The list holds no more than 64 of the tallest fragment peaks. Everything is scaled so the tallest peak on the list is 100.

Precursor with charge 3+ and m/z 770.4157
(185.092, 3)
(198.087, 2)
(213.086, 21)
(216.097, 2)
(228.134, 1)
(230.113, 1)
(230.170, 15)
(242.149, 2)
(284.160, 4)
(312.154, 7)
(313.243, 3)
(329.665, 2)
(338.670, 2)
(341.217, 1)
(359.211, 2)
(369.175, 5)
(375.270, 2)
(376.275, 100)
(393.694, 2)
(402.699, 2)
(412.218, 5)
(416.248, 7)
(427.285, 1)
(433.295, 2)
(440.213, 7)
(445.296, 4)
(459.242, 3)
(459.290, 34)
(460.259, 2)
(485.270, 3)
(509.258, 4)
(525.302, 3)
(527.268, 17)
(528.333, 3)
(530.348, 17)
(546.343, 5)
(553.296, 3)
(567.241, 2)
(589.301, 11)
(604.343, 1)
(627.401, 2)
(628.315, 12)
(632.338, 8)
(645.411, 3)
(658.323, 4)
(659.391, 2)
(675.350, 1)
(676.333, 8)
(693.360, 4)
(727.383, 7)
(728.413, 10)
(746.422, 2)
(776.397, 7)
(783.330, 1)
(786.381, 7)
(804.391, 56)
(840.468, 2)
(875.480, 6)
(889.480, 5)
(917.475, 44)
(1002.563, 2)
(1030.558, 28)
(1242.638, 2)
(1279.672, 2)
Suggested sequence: (tmt)-ETESQLLPDVGAIVTC(triox)K(tmt) (high)
Elemental formula: C93[13C]8H171N21[15N]2O35S | Theoretical neutral mass: 2308.2238 Da | Error: +0.6 ppm | Intensity explained: 73% | Bond coverage: 13 of 16 | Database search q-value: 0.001 | From protein: Exosome complex component CSL4 (EXOSC1, Q9Y3B2) | Species: Homo sapiens | Precursor neutral mass: 2308.225 Da
Annotation: y1 = 376.275; y2 = 527.268; y3 = 628.315; y4 = 727.383; y5 = 840.468; y10 = 1279.672; b1 = 359.211; b2 = 460.259; b3 = 589.301; b4 = 676.333; b5 = 804.391; b6 = 917.475; b7 = 1030.558; b9 = 1242.638; y2-18 = 509.258; b4-18 = 658.323; b5-18 = 786.381; a5 = 776.397; a6 = 889.480; a7 = 1002.563; int PD-28 = 185.092; int SQ-18 = 198.087; int PD = 213.086; int SQ = 216.097; int VGA = 228.134; int QL = 242.149; int PDV = 312.154; int VGAI = 341.217; int PDVG = 369.175; int PDVGA = 440.213; int PDVGAI = 553.296; whole tag = 230.170

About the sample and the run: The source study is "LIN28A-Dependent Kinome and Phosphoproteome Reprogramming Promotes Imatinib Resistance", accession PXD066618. organism=Homo sapiens. The sample: material: cells; medium: IMDM with GlutaMAX and 10% fetal bovine serum; extract: pSer/pThr phosphopeptides (Ti4+-IMAC). Enzyme: trypsin. The peptide ions were fragmented by HCD; the mass spectrometer was Q Exactive Plus.